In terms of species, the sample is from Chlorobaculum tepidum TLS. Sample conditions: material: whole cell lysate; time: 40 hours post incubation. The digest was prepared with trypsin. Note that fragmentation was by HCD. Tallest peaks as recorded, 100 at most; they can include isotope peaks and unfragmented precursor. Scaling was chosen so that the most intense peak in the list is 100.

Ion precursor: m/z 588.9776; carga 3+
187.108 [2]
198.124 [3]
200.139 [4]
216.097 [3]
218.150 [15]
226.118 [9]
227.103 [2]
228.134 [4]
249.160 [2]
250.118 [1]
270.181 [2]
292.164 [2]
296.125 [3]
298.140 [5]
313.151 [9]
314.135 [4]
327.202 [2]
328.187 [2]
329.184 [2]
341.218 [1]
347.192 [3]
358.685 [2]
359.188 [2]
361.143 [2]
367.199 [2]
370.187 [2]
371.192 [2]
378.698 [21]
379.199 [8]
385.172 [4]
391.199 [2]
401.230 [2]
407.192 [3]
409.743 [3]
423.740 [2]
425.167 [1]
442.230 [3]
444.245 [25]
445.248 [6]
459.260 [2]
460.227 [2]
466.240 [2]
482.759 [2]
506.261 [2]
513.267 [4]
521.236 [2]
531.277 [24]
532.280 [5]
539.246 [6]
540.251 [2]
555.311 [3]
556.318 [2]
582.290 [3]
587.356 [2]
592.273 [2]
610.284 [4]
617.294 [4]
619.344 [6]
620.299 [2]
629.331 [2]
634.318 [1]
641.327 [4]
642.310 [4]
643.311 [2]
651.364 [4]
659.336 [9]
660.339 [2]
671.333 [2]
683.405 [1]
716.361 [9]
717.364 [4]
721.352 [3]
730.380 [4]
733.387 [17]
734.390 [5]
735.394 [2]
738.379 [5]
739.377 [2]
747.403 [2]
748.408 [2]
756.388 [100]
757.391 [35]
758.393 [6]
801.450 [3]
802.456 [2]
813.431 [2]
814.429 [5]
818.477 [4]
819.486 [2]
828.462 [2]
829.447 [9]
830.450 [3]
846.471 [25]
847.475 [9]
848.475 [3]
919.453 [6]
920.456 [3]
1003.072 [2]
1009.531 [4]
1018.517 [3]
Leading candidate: YKDVLNLYPQSPEAK
How sure: 99%
Modifications: none; Formula: C81H125N19O25; Precursor error: +0.9 ppm; Matched intensity: 86%; Backbone bonds with an ion: 12 of 14; From protein: Outer membrane lipoprotein BamD-like domain-containing protein (CT0640, Q8KEP6); Residues: 239-253; Measured neutral mass: 1763.911 Da; Order not shown by the fragments: Y1-K2, A14-K15
Marked peaks: {"756.388": "y7+", "757.391": "y7+ iso1", "444.245": "y4+", "846.471": "b7+", "531.277": "y5+", "378.698": "y7++", "733.387": "b6+", "218.150": "y2+", "226.118": "PQ internal", "716.361": "b6-NH3+", "847.475": "b7+ iso1", "313.151": "PQS internal", "659.336": "y6+", "829.447": "b7-NH3+", "379.199": "y7++ iso1", "539.246": "PQSPE internal", "619.344": "b5+", "445.248": "y4+ iso1", "919.453": "y8+", "758.393": "y7+ iso2", "734.390": "b6+ iso1", "738.379": "y7-H2O+", "532.280": "y5+ iso1", "298.140": "PEA internal", "200.139": "y2-H2O+", "228.134": "LN internal", "642.310": "y6-NH3+", "513.267": "y5-H2O+", "641.327": "y6-H2O+", "610.284": "PQSPEA internal", "1009.531": "b8+", "717.364": "b6-NH3+ iso1", "385.172": "SPEA internal", "818.477": "a7+", "314.135": "SPE internal", "920.456": "y8+ iso1", "407.192": "b3+", "830.450": "b7-NH3+ iso1", "442.230": "DVLN internal", "347.192": "y3+", "216.097": "QS internal", "848.475": "b7+ iso2", "198.124": "PQ-CO internal", "296.125": "SPE-H2O internal", "292.164": "b2+", "506.261": "b4+", "227.103": "PE internal", "367.199": "b6++", "828.462": "b7-H2O+", "328.187": "DVL internal", "423.740": "b7++", "391.199": "NLY internal", "329.184": "y3-H2O+", "739.377": "y7-H2O+ iso1", "460.227": "y8++", "327.202": "VLN internal", "370.187": "y7-NH3++", "819.486": "a7+ iso1", "540.251": "PQSPE internal iso1", "660.339": "y6+ iso1", "643.311": "y6-NH3+ iso1", "358.685": "b6-NH3++", "735.394": "b6+ iso2", "341.218": "LNL internal"}